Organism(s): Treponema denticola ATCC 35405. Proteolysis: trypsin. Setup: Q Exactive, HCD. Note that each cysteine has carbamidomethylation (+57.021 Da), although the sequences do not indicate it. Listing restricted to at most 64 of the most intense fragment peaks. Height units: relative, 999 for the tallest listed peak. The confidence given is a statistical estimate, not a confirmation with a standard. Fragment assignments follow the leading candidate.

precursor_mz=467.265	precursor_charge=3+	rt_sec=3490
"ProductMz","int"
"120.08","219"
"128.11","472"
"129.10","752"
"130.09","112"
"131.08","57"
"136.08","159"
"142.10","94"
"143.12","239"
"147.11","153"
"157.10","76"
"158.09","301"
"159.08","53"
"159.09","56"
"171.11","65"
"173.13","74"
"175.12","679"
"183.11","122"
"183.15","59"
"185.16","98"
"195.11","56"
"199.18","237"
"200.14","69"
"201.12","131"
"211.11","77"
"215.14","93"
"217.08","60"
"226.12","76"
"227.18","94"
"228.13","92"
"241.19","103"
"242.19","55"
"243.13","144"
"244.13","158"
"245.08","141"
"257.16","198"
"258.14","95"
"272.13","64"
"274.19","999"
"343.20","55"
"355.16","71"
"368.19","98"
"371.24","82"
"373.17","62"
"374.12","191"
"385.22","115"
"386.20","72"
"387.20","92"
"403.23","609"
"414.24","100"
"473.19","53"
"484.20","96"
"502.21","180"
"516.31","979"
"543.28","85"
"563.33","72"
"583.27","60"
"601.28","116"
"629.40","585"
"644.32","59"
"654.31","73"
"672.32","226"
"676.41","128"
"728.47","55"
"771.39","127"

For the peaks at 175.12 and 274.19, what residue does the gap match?
The match is valine (V): gap 99.07, residue mass 99.07.

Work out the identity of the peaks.
- 274.19: y(2)
- 516.31: y(4)
- 175.12: y(1)
- 403.23: y(3)
- 629.40: y(5)
- 158.09: y(1)-17
- 143.12: a(2)
- 199.18: internal LI-28
- 672.32: b(6)
- 257.16: y(2)-17
- 374.12: internal DEE
- 502.21: internal KDEE
- 244.13: internal KD
- 243.13: internal IE
- 245.08: internal DE
- 771.39: b(7)
- 385.22: y(3)-18
- 414.24: b(4)
- 227.18: internal LI
- 215.14: internal IE-28
- 543.28: b(5)
- 654.31: b(6)-18
- 386.20: b(7)^2
- 355.16: internal KDE-18
- 171.11: b(2)
- 373.17: internal KDE
- 217.08: internal DE-28
- 644.32: a(6)
- 728.47: y(6)
- 473.19: internal DEEV

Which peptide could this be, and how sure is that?
* GIKDEEVLIEVR, probability 0.99

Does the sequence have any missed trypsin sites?
1; cleavage was missed after K3.

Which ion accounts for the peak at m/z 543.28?
That's b(5) at m/z 543.28, in other words the first 5 residues (GIKDE), charge 1+.

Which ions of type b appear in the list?
b2, b4, b5, b6 and b7.

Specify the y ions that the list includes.
y1, y2, y3, y4, y5 and y6.